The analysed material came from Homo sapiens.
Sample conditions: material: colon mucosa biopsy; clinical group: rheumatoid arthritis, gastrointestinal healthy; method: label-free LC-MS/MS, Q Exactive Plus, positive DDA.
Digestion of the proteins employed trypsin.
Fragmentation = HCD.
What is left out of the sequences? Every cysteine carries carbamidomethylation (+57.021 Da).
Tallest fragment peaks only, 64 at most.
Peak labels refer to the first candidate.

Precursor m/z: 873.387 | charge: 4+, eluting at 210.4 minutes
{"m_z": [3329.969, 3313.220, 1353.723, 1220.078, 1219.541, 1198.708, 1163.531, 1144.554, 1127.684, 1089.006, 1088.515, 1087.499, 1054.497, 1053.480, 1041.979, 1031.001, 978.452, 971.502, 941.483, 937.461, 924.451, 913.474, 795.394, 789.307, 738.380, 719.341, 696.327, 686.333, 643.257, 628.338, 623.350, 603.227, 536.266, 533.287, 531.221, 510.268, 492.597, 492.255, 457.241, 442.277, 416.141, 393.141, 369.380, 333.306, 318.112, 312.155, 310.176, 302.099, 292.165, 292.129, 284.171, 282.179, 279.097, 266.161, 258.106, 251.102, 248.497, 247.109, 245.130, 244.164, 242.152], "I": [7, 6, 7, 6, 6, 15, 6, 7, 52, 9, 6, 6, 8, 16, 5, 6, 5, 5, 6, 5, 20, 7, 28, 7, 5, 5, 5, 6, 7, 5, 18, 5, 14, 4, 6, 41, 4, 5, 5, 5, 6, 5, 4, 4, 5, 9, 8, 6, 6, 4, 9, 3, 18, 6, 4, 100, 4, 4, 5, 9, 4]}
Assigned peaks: a2 at 251.102, y2-H2O at 266.161, b2 at 279.097, y2 at 284.171, internal DAD at 302.099, internal ADM at 318.112, b3 at 393.141, internal NDAD at 416.141, y4-H2O at 492.255, y4 at 510.268, y5 at 623.350, y6 at 738.380, y7 at 795.394, y8 at 924.451, y9 at 1053.480, y19++ at 1163.531, b20++ at 1219.541, y20++ at 1220.078
Rank 1: DYNDADMARLLEQ[Deamidated]WEKDDDIEEGDLPEHK
Confidence: 70%
Other contenders: DYNDADMARLLEQWEKDDDIEEGDLPEHK as its M+1 isotope, probability 15%; DYN[Deamidated]DADMARLLEQWEKDDDIEEGDLPEHK, probability 5%
Species: Homo sapiens